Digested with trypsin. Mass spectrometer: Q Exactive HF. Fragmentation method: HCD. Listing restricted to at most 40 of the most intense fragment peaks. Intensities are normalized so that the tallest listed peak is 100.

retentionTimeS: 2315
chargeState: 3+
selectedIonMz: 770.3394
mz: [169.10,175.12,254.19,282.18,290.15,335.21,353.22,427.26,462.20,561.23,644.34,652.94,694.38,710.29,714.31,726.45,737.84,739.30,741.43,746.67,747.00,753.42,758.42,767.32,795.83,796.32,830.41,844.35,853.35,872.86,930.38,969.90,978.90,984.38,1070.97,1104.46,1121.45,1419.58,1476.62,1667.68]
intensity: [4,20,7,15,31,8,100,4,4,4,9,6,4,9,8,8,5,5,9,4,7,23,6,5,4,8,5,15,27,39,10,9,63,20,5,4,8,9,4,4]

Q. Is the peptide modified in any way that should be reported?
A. Yes. Reportable: propionylation on K3.

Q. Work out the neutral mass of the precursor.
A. The neutral mass is 2307.996 Da, from (m/z − 1.00728) × 3.

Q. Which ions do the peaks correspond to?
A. [(169.10, "b_2"), (175.12, "y_1"), (254.19, "int(PK[+56.0262]-CO)"), (282.18, "int(PK[+56.0262])"), (290.15, "y_2"), (335.21, "b_3-H2O"), (353.22, "b_3"), (462.20, "y_4"), (561.23, "y_10 2+"), (710.29, "y_14 2+"), (714.31, "y_22 3+"), (739.30, "y_6"), (746.67, "y_23 3+"), (747.00, "y_23 3+ M+1"), (767.32, "y_16 2+"), (795.83, "y_17 2+"), (796.32, "y_7"), (844.35, "y_18 2+"), (853.35, "y_8"), (872.86, "y_19 2+"), (930.38, "y_20 2+"), (969.90, "y_21-H2O 2+"), (978.90, "y_21 2+"), (984.38, "y_9"), (1070.97, "y_22 2+"), (1121.45, "y_10"), (1419.58, "y_14"), (1476.62, "y_15")]

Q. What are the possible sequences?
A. APK[+56.0262]PDGPGGGPGGSHMGGNYGDDR (90%)